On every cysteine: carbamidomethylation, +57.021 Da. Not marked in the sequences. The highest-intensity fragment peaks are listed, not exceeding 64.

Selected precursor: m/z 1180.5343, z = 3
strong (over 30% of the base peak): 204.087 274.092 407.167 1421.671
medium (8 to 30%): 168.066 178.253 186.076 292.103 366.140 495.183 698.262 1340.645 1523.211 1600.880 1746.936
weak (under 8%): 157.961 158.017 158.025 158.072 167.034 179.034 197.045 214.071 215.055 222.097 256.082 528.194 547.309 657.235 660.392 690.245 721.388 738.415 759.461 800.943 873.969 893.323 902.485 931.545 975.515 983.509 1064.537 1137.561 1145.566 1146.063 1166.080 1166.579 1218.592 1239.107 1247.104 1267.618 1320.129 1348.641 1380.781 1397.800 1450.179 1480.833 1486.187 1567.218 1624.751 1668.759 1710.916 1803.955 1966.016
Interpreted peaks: {"oxonium HexNAc": 204.087, "oxonium NeuAc-H2O": 274.092, "oxonium HexNAc-H2O": 186.076, "Y1": 1600.880, "oxonium HexHexNAc": 366.140, "Y1+Fuc": 1746.936, "oxonium HexNAc-2H2O": 168.066, "oxonium NeuAc": 292.103, "Y0": 1397.800, "Y2++": 902.485, "Y4++": 1064.537, "Y3++": 983.509, "Y5++ iso1": 1146.063, "Y1++": 800.943, "y(6)": 660.392, "y(9)": 931.545, "oxonium HexHexNAcNeuAc": 657.235, "oxonium Hex2HexNAc": 528.194, "Y1+Fuc++": 873.969, "Y2": 1803.955, "Y5++": 1145.566, "b(8)-NH3": 721.388, "b(8)": 738.415, "Y2+Fuc++": 975.515, "y(7)": 759.461, "Y3": 1966.016, "y(5)": 547.309}
First choice: VPGN[+2141.7880]VTAVLGETLK (confidence 90%)
Chemical formula: C145H243N23O77
Theoretical neutral mass: 3538.5806 Da
Precursor error: +0.1 ppm
Intensity explained: 49%
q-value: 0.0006
Residues whose order the peaks leave open: V1-V5, T6-A7, G10-K14

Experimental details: Sample: Homo sapiens. The proteins were cleaved with trypsin. Instrument: Orbitrap Fusion Lumos (fragmentation by HCD).